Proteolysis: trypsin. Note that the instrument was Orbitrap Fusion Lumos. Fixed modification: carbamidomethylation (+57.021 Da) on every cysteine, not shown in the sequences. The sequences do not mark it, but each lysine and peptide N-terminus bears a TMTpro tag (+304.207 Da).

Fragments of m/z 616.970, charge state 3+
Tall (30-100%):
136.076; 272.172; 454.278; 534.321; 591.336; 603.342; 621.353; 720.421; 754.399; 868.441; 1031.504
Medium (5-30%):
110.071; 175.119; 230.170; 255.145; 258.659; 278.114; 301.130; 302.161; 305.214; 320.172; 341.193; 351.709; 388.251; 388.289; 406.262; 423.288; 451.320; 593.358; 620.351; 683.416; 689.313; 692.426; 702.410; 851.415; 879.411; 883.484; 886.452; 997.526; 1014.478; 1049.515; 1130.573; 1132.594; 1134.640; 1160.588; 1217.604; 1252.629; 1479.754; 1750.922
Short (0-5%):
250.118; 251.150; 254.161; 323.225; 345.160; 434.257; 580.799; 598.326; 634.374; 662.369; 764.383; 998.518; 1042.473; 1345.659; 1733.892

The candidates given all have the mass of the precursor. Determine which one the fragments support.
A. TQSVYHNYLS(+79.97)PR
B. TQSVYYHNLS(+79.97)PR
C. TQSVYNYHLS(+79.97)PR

C fits best.

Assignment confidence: almost certain, 99%
Assignments:
- 110.071: immonium H
- 136.076: immonium Y
- 175.119: y1
- 250.118: int(YN-CO)
- 251.150: int(HL)
- 254.161: y2-H2O
- 255.145: y2-NH3
- 272.172: y2
- 278.114: int(YN)
- 301.130: int(YH)
- 305.214: cleaved tag
- 341.193: y3-H3PO4
- 345.160: y5^2
- 406.262: b1
- 454.278: y4-H3PO4
- 534.321: b2
- 591.336: y5-H3PO4
- 593.358: a3
- 603.342: b3-H2O
- 621.353: b3
- 689.313: y5
- 692.426: a4
- 702.410: b4-H2O
- 720.421: b4
- 754.399: y6-H3PO4
- 868.441: y7-H3PO4
- 883.484: b5
- 997.526: b6
- 1031.504: y8-H3PO4
- 1130.573: y9-H3PO4
- 1132.594: a7
- 1160.588: b7
- 1217.604: y10-H3PO4
- 1345.659: y11-H3PO4
- 1479.754: b10-H3PO4